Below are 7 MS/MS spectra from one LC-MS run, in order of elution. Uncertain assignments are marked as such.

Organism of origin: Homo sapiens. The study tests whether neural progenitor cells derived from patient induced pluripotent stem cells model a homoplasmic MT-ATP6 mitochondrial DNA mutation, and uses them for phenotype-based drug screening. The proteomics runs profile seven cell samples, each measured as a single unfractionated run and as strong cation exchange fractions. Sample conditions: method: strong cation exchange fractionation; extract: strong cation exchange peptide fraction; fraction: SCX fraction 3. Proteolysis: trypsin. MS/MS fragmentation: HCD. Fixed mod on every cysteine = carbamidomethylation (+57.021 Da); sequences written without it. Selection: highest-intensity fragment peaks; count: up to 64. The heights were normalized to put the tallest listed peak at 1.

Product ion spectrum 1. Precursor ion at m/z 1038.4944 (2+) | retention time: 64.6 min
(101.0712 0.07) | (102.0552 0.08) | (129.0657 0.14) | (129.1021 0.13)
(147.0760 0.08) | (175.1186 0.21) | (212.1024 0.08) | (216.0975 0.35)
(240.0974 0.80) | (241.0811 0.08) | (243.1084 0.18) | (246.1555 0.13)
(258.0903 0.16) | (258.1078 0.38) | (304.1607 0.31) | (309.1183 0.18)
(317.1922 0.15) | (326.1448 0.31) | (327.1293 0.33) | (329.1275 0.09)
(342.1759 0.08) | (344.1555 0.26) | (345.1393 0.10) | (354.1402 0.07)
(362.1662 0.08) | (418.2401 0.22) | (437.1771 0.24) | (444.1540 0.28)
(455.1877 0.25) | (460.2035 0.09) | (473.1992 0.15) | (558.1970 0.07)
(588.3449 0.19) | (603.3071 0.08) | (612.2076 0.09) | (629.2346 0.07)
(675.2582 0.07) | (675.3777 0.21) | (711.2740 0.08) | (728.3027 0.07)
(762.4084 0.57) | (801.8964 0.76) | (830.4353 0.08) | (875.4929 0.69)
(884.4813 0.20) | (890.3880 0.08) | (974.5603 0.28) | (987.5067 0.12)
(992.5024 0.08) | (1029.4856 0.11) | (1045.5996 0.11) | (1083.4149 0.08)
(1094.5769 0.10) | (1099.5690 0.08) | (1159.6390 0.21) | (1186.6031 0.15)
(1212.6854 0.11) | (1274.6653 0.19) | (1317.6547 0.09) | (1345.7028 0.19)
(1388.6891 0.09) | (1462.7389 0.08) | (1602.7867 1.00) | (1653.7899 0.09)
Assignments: 101.07 (imm Q), 102.06 (a1), 175.12 (y1), 216.10 (int. QS), 240.10 (b2-H2O), 241.08 (b2-NH3), 246.16 (y2), 258.09 (int. PC), 258.11 (b2), 317.19 (y3), 326.14 (int. QSQ-H2O), 327.13 (b3-H2O), 329.13 (int. PCA), 344.16 (int. QSQ), 345.14 (b3), 418.24 (y4), 444.15 (int. PCAD), 455.19 (b4-H2O), 473.20 (b4), 558.20 (int. PCADN), 588.34 (y6), 629.23 (int. PCADNA), 675.38 (y7), 762.41 (y8), 801.90 (y16(2+)), 875.49 (y9), 974.56 (y10), 1029.49 (parent-NH3(2+)), 1045.60 (y11), 1083.41 (b10-H2O), 1159.64 (y12), 1274.67 (y13), 1345.70 (y14), 1602.79 (y16)
Rank 1: EQSQPCADNAVLSSGLTAAR selected as M+1
Certainty: 90%
Mods: only the fixed ones | Molecular formula: C83H139N27O33S | Monoisotopic mass: 2073.9749 Da | Share of listed intensity explained: 73% | Organism: Homo sapiens
Likely interfering peptide: KTDDVEAMSSQPALALDER/2 at m/z 1038.50, with 304.16 (y2), 460.20 (b4), 603.31 (y5), 884.48 (y8), 890.39 (b8), 1099.57 (y10), 1186.60 (y11), 1388.69 (y13)

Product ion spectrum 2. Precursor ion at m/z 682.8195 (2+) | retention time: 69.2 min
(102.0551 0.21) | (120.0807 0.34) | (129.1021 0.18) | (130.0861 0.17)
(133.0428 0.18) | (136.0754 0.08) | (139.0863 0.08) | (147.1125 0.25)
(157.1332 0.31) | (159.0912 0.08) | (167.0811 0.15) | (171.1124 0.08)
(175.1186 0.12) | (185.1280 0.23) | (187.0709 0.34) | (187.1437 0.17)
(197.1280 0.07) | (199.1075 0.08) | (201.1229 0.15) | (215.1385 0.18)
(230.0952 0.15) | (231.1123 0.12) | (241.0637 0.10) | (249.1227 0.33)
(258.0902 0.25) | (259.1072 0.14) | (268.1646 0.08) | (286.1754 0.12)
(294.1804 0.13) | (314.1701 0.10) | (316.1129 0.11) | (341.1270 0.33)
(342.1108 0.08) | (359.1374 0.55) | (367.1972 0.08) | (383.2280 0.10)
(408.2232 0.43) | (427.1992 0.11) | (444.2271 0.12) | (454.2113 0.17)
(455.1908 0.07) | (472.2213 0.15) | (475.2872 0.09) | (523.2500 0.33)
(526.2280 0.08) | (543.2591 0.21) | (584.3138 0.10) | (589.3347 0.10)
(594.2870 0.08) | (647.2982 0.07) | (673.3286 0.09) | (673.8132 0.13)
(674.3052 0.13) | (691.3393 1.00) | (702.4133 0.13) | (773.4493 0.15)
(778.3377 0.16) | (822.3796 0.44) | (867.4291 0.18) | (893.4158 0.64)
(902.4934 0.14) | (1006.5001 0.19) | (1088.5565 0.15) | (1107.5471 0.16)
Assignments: 120.08 (imm F), 129.10 (y1-H2O), 130.09 (y1-NH3), 133.04 (a1), 147.11 (y1), 157.13 (int. LA-CO), 171.11 (int. PT-CO), 185.13 (int. LA), 187.07 (int. AN(deam)), 187.14 (int. TL-CO), 197.13 (int. TL-H2O), 199.11 (int. PT), 215.14 (int. TL), 230.10 (a2), 258.09 (b2), 268.16 (int. TLA-H2O), 286.18 (int. TLA), 294.18 (y2), 341.13 (b3-H2O), 359.14 (b3), 383.23 (int. PTLA), 408.22 (y4), 444.23 (a4), 454.21 (b4-H2O), 472.22 (b4), 523.25 (y5), 543.26 (b5), 594.29 (y6), 673.81 (parent-H2O(2+)), 674.31 (b6), 691.34 (y7), 822.38 (y8), 893.42 (y9), 1006.50 (y10), 1107.55 (y11)
Rank 1: CPTLAMPAN(deam)GGFK
Certainty: 99%
Mods: deamidation on N9 | Molecular formula: C59H93N15O18S2 | Monoisotopic mass: 1363.6264 Da | Share of listed intensity explained: 71% | Organism: Homo sapiens

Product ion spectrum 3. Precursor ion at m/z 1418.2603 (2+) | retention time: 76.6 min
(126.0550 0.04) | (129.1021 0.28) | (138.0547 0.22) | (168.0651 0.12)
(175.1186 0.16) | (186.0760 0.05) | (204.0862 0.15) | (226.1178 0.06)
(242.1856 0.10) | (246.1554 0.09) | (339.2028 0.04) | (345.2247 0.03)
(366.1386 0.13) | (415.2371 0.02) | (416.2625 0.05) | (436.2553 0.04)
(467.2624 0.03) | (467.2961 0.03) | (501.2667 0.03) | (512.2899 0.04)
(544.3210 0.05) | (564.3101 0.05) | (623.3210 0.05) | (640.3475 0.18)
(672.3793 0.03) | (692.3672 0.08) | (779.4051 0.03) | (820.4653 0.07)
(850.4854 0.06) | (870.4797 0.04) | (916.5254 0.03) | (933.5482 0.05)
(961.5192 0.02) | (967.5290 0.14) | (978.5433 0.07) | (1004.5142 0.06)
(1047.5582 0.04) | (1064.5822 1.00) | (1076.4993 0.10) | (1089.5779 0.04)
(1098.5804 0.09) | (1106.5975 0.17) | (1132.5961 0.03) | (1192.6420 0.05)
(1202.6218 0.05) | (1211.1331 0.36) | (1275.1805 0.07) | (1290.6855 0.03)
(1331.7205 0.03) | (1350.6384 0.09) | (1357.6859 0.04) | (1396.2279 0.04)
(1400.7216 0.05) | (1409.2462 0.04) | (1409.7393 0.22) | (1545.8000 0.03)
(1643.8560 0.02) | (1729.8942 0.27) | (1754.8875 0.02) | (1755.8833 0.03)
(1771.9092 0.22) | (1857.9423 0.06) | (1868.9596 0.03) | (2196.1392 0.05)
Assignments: 175.12 (y1), 226.12 (int. PQ), 242.19 (int. LK), 246.16 (y2), 339.20 (int. QPL), 345.22 (y3), 415.24 (b3), 416.26 (y4), 436.26 (int. PQPL), 467.26 (int. QPLQ), 467.30 (int. LKPQ), 512.29 (b4), 544.32 (y5), 564.31 (int. PQPLQ), 623.32 (b5-NH3), 640.35 (b5), 672.38 (y6), 692.37 (int. PQPLQQ), 850.49 (b7), 870.48 (y8), 961.52 (b8-NH3), 967.53 (y9), 978.54 (b8), 1047.56 (y10-NH3), 1064.58 (y10), 1089.58 (b9-NH3), 1098.58 (y20(2+)), 1106.60 (b9), 1192.64 (y11), 1202.62 (y22-NH3(2+)), 1211.13 (y22(2+)), 1275.18 (y23(2+)), 1290.69 (b11), 1331.72 (y24(2+)), 1400.72 (b12-H2O), 1409.25 (parent-H2O(2+)), 1409.74 (parent-NH3(2+)), 1545.80 (y14), 1643.86 (b14), 1729.89 (y16), 1754.89 (b15-NH3), 1755.88 (b15-NH3+i), 1771.91 (b15), 1857.94 (y17), 1868.96 (b16), 2196.14 (y20)
Rank 1: (ac)-MLKPQPLQQPSQPQQPPPTQQAVAR
Certainty: 90%
Mods: acetylation on the N-terminus | Molecular formula: C124H203N37O37S | Monoisotopic mass: 2834.4861 Da | Share of listed intensity explained: 74% | Organism: Homo sapiens

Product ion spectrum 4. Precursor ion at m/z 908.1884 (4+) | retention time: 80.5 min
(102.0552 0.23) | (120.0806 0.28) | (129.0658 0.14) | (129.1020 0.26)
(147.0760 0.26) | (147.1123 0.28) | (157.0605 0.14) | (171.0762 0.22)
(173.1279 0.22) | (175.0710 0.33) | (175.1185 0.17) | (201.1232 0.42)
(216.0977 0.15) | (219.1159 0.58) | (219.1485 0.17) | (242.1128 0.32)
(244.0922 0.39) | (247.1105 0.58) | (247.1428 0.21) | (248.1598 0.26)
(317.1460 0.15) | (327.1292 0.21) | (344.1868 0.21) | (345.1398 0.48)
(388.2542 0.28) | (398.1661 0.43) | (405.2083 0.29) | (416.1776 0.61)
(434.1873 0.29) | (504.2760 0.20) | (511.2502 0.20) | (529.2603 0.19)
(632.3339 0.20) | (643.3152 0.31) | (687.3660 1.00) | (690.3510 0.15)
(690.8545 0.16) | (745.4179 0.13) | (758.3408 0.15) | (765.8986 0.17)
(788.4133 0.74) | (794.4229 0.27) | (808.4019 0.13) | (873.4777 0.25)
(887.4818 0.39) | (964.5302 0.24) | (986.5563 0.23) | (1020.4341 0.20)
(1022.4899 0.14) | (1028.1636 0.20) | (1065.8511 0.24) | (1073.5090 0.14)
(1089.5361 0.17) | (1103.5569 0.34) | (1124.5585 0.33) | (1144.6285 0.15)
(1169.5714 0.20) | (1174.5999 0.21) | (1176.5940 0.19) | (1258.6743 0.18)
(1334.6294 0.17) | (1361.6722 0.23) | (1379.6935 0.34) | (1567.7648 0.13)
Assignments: 102.06 (imm E), 120.08 (imm F), 129.10 (y1-H2O), 147.08 (a2), 147.11 (y1), 157.06 (b2-H2O), 173.13 (int. VT-CO), 175.07 (b2), 201.12 (int. VT), 216.10 (int. TN), 219.15 (int. VF-CO), 244.09 (b3-H2O), 247.14 (int. VF), 317.15 (int. TTN), 344.19 (y6(2+)), 345.14 (b4-H2O), 388.25 (y3), 416.18 (b5-H2O), 434.19 (b5), 529.26 (b6-H2O), 687.37 (y6), 788.41 (y7), 887.48 (y8), 1028.16 (y28(3+)), 1065.85 (y29(3+)), 1089.54 (y30(3+)), 1103.56 (y10), 1174.60 (y11)
Rank 1: SSSTALTTNVTEQTEKDGDKDVFASEVTPSDLQK selected as M+1
Certainty: 65%
Alternative assignments: SSSTALTTNVTEQ(deam)TEKDGDKDVFASEVTPSDLQK [15%]; SSSTALTTN(deam)VTEQTEKDGDKDVFASEVTPSDLQK [5%]
Organism: Homo sapiens

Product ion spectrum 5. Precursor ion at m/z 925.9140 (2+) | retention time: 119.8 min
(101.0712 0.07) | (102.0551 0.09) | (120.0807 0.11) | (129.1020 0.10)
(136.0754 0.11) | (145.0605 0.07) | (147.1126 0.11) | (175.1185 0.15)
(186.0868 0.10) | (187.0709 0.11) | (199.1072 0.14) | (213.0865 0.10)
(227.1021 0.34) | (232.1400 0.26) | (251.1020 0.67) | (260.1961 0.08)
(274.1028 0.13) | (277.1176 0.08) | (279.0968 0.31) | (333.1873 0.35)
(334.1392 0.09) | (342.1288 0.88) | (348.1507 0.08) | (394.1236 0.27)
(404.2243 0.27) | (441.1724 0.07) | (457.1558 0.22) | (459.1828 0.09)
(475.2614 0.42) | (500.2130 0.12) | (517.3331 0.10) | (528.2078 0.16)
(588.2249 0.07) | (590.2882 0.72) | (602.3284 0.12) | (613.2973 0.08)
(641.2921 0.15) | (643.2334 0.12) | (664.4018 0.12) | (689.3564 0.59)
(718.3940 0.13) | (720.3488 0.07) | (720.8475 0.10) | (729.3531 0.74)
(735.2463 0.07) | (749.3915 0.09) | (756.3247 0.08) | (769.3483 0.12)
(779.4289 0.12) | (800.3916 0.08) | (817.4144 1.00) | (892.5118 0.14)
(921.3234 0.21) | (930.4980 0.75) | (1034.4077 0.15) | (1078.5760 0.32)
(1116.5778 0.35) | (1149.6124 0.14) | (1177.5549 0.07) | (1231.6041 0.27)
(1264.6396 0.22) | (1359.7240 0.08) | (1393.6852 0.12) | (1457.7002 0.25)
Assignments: 101.07 (imm Q), 102.06 (imm E), 136.08 (imm Y), 175.12 (y1), 187.07 (int. DA), 199.11 (int. PE-CO), 213.09 (int. DP), 227.10 (int. PE), 232.14 (y2), 251.10 (a2), 279.10 (b2), 333.19 (y3), 342.13 (int. DPE), 394.12 (b3), 404.22 (y4), 457.16 (int. DPED), 475.26 (y5), 528.21 (int. PEDW), 590.29 (y6), 641.29 (int. PEDWL), 689.36 (y7), 720.35 (y13-H2O(2+)), 720.85 (y13-H2O(2+)+i), 729.35 (y13(2+)), 735.25 (b6), 769.35 (int. PEDWLQ), 800.39 (y8-NH3), 817.41 (y8), 921.32 (b7), 930.50 (y9), 1034.41 (b8), 1116.58 (y10), 1231.60 (y11), 1457.70 (y13)
Rank 1: DYDPEDWLQVDAATGR
Certainty: 99%
Mods: none | Molecular formula: C80H115N21O30 | Monoisotopic mass: 1849.8119 Da | Share of listed intensity explained: 76% | Organism: Homo sapiens

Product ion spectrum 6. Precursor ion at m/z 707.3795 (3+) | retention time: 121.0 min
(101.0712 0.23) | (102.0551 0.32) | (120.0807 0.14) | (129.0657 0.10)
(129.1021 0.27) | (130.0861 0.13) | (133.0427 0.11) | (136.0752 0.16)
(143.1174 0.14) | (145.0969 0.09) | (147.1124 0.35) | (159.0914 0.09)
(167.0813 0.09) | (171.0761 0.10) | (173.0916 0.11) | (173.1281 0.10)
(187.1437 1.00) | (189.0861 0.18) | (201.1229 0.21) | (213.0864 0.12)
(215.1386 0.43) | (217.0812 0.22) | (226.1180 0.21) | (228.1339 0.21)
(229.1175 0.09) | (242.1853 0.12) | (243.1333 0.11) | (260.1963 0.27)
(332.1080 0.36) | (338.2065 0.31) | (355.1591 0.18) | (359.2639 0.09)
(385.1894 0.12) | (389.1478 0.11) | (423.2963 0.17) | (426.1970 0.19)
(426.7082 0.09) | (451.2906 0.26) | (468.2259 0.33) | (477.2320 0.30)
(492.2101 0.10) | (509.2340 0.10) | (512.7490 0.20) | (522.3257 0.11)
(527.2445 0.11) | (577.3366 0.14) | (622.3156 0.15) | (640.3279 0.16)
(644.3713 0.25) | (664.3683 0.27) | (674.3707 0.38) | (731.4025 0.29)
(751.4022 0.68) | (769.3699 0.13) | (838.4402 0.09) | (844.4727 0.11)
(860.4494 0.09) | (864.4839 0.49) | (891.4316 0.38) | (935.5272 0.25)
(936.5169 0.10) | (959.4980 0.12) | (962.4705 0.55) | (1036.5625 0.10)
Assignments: 101.07 (imm Q), 102.06 (imm E), 129.10 (y1-H2O), 130.09 (y1-NH3), 147.11 (y1), 187.14 (a2), 215.14 (b2), 242.19 (y2-H2O), 260.20 (y2), 355.16 (int. PQE), 359.26 (y3), 426.20 (int. PQEA), 527.24 (int. PQEAT), 577.34 (y5), 622.32 (b6-H2O), 640.33 (b6), 664.37 (y6), 751.40 (y7), 864.48 (y8), 935.53 (y9), 1036.56 (y10)
Rank 1: TLPQEATIETTAISSSMVIK
Certainty: 99%
Mods: none | Molecular formula: C91H158N22O33S | Monoisotopic mass: 2119.1082 Da | Share of listed intensity explained: 44% | Organism: Homo sapiens

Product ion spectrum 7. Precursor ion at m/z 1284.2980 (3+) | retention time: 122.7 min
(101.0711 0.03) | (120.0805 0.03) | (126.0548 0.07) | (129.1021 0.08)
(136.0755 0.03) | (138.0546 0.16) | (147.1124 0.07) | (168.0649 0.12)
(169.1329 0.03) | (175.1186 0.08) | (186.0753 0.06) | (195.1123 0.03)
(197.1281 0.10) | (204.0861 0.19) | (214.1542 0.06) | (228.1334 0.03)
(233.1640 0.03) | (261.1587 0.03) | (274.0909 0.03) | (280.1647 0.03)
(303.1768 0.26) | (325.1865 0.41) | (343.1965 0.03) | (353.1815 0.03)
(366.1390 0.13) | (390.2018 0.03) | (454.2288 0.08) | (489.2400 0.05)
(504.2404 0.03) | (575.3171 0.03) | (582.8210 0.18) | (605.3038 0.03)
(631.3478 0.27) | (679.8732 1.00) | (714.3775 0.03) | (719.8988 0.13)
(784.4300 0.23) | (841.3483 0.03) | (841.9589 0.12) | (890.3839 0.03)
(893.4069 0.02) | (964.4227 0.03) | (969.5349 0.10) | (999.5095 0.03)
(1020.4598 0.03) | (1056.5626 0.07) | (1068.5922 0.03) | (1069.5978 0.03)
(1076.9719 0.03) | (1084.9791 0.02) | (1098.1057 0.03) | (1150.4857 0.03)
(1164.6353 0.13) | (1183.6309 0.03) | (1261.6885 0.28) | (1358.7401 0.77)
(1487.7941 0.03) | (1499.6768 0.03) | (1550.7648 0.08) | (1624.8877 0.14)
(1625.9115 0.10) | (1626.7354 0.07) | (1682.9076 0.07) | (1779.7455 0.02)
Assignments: 101.07 (imm Q), 120.08 (imm F), 169.13 (int. PV-CO), 175.12 (y1), 195.11 (int. PP), 197.13 (int. PV), 228.13 (int. VQ), 233.16 (int. FI-CO), 261.16 (int. FI), 303.18 (y2), 325.19 (int. PVQ), 390.20 (int. FIE), 454.23 (int. EPVQ), 489.24 (y4), 575.32 (int. PPPPSV), 582.82 (y11(2+)), 605.30 (b5), 631.35 (y12(2+)), 679.87 (y13(2+)), 784.43 (y7), 841.96 (y16(2+)), 890.38 (b16(2+)), 893.41 (b8), 1020.46 (b18(2+)), 1084.98 (b19(2+)), 1164.64 (y11), 1261.69 (y12), 1358.74 (y13), 1682.91 (y16)
Rank 1: SNKFQNSSVEDDDDVVFIEPVQPPPPSVPVVADQR
Certainty: 90%
Mods: none | Molecular formula: C169H260N44O59 | Monoisotopic mass: 3849.8697 Da | Share of listed intensity explained: 67% | Organism: Homo sapiens